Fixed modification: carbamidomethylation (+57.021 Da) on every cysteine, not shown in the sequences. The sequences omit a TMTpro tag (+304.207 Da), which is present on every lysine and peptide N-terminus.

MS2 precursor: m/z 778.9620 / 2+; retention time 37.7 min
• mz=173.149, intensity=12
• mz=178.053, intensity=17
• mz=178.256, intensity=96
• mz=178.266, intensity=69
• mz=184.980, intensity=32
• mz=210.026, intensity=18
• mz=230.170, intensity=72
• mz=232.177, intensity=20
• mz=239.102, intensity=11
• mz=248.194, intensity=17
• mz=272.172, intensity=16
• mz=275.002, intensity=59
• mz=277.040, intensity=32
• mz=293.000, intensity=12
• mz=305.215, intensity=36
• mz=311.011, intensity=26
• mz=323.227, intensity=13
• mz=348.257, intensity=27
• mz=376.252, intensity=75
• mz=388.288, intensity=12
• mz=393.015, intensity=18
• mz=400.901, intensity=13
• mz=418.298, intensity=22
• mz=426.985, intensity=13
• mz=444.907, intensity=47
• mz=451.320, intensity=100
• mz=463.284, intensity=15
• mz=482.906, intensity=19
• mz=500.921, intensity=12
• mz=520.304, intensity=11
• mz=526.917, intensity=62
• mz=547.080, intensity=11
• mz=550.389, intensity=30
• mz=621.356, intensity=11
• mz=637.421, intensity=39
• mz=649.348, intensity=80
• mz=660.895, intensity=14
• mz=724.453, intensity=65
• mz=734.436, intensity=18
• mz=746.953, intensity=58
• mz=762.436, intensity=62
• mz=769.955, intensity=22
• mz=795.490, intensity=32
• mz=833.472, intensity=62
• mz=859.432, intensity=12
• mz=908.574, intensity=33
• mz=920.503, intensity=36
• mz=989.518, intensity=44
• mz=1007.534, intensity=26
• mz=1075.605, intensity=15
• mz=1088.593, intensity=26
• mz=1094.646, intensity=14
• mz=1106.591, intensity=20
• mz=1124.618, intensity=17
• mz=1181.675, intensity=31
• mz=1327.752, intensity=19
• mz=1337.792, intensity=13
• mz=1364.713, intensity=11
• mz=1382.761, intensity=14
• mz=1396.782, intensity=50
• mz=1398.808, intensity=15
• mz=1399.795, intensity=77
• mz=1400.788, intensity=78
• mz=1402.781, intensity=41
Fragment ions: y1 451.320, y2 550.389, y3 637.421, y4 724.453, y5 795.490, y6 908.574, y8 1094.646, y9 1181.675, b1 376.252, b2 463.284, b3 520.304, b4 649.348, b5 762.436, b6 833.472, b7 920.503, b8 1007.534, b8-H2O 989.518, b9-H2O 1088.593, a1 348.257, a4 621.356, a5 734.436, prec-H2O++ 769.955, intact tag 305.215
Top hit: ASGELASSVK
Estimated confidence: 99%
Modified residues: only the fixed ones
Elemental formula: C55[13C]14H119N13[15N]4O22
Theoretical neutral mass: 1555.9067 Da
Precursor error: +1.8 ppm
Cleavages seen: 9 of 9
From protein: Nebulin-related-anchoring protein (Nrap, Q80XB4)
Position in protein: 570-579
Taxon: Mus musculus
Residues the ladder does not order: none

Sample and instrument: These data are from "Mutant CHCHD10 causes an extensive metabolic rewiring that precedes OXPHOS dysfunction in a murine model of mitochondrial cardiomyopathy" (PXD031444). The analysed material came from Mus musculus. Experimental condition: material: heart. The peptides come from proteins digested with trypsin. Acquisition: HCD on Orbitrap Fusion Lumos.